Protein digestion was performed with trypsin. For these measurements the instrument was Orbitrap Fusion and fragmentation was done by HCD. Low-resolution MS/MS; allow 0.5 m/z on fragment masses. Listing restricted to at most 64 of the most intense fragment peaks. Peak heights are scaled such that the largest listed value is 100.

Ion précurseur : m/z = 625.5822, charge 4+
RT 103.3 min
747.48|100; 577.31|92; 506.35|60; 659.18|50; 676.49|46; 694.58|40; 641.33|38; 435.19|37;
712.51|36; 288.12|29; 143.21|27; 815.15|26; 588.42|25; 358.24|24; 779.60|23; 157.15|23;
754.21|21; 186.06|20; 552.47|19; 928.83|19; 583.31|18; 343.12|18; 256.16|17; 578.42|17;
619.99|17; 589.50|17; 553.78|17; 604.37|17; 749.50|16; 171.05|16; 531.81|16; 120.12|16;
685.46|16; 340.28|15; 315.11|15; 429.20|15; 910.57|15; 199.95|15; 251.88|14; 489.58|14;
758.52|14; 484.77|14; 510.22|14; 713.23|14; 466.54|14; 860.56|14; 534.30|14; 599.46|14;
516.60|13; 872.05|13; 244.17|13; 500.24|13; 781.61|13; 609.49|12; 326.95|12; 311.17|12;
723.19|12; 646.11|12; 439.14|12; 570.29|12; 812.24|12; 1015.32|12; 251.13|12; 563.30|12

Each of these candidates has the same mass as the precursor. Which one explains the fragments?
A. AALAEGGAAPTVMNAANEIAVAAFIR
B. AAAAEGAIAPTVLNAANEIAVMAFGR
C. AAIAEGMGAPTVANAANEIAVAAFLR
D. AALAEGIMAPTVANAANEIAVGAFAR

A: AALAEGGAAPTVMNAANEIAVAAFIR. Series b and y, matched ions: 15 for A, 4 for B, 12 for C and 6 for D.

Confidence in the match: very high
Identified fragments:
* 288.12 = y2+
* 435.19 = y3+
* 506.35 = y4+
* 577.31 = y5+
* 676.49 = y6+
* 747.48 = y7+
* 860.56 = y8+
* 143.21 = b2+
* 256.16 = b3+
* 570.29 = b7+
* 641.33 = b8+
* 712.51 = b9+
* 910.57 = b11+
* 157.15 = y1-H2O+
* 552.47 = y10++ or b7-H2O+
* 120.12 = immonium F
* 578.42 = y5+ M+1